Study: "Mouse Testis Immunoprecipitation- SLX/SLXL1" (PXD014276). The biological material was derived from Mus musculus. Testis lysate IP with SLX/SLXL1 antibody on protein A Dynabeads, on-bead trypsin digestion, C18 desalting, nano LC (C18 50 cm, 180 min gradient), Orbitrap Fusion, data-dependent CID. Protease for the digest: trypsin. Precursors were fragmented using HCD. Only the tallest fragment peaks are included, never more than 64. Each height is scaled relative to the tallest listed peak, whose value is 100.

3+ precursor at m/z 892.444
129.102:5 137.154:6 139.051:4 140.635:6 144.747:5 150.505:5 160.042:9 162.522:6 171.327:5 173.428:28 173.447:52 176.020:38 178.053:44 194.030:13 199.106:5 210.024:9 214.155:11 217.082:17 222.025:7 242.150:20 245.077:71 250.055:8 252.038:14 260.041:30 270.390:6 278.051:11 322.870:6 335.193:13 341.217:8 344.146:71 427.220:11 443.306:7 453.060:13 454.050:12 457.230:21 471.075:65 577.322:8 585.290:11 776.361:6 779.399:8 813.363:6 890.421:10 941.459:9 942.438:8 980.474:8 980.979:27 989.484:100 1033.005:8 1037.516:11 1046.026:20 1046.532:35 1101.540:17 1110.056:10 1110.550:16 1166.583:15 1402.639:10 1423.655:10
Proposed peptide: DEVIQIPTVEKEEEKESDELTSK
Estimated probability: 90%
Alternatives: none close
PTMs: none | Calculated mass: 2674.3073 Da | Share of listed intensity explained: 55% | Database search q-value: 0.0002 | Protein match: Kinesin-like protein KIF2B (Kif2b, Q8C0N1) | Protein's organism: Mus musculus | Precursor neutral mass: 2674.310 Da | Order not fixed by the main ion series: D1-E2, P7-T8, V9-E10, E12-D18, E19-L20, T21-K23
Marked peaks: 129.102: y1-H2O+; 214.155: int IQ-CO; 217.082: a2+; 242.150: int IQ; 245.077: b2+; 335.193: y3+; 341.217: int VIQ; 344.146: b3+; 427.220: int PTVE; 457.230: b4+; 577.322: y5+; 585.290: b5+; 776.361: y13++; 890.421: y15++; 980.474: y17-H2O++; 980.979: y17-NH3++; 989.484: y17++; 1037.516: y18-NH3++; 1046.026: y18++; 1046.532: y18++ isotope; 1101.540: y19-NH3++; 1110.056: y19++; 1110.550: y19++ isotope; 1166.583: y20++; 1423.655: y12+